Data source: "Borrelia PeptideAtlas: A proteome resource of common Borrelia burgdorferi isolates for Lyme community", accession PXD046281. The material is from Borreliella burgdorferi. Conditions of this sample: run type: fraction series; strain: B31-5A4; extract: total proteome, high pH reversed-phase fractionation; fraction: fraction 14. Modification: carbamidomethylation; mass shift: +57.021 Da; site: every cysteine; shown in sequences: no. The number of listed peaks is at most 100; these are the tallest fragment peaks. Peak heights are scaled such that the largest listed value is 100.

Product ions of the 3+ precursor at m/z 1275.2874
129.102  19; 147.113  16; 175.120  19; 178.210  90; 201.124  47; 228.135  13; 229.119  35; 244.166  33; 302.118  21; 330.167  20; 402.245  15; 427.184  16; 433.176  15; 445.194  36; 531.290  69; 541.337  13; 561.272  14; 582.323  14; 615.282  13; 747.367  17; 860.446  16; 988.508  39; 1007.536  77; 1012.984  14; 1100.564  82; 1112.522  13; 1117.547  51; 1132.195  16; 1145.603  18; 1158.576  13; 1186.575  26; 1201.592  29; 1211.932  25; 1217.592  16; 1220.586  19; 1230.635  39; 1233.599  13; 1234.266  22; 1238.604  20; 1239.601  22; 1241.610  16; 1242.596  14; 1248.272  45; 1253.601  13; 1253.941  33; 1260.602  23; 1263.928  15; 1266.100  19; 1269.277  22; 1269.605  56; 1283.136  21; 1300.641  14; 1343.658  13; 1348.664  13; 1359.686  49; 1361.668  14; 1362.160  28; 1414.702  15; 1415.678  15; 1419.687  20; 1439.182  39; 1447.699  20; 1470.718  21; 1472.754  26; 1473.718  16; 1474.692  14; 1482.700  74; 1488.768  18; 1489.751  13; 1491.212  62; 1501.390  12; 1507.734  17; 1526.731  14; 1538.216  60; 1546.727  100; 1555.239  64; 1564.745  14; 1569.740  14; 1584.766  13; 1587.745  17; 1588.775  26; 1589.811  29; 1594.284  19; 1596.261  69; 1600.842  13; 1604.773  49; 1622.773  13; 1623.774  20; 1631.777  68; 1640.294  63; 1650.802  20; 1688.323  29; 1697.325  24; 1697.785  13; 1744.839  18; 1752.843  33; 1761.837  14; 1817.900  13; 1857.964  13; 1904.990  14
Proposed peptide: (+42.01)-MKELAVQSGNGTYSDADRGSIQIEIEQLTDEINR at M+1 (65%) or (+42.01)-MKELAVQ(+0.98)SGNGTYSDADRGSIQIEIEQLTDEINR (20%) or (+42.01)-MKELAVQSGN(+0.98)GTYSDADRGSIQIEIEQLTDEINR (10%)
Either deamidation, or the instrument picked a heavier isotope.
Neutral mass: 3822.840 Da (M+1 peak)
Labelled peaks for the first candidate: 175.120 [y1]; 201.124 [internal SI]; 228.135 [internal VQ]; 330.167 [internal LTD]; 402.245 [y3]; 531.290 [y4]; 747.367 [y6]; 860.446 [y7]; 988.508 [y8]; 1007.536 [y17++]; 1117.547 [y9]; 1201.592 [y21++]; 1230.635 [y10]; 1269.277 [precursor-NH3+++]; 1269.605 [precursor-NH3+++ M+1]; 1283.136 [y22++]; 1359.686 [y11]; 1362.160 [y24++]; 1439.182 [y26-NH3++]; 1447.699 [y26++]; 1472.754 [y12]; 1473.718 [b27-NH3++]; 1482.700 [y27-NH3++]; 1491.212 [y27++]; 1546.727 [y28-NH3++]; 1555.239 [y28++]; 1596.261 [y29-NH3++]; 1600.842 [y13]; 1604.773 [y29++]; 1631.777 [y30-NH3++]; 1640.294 [y30++]; 1688.323 [y31-NH3++]; 1752.843 [y32-NH3++]; 1857.964 [y16]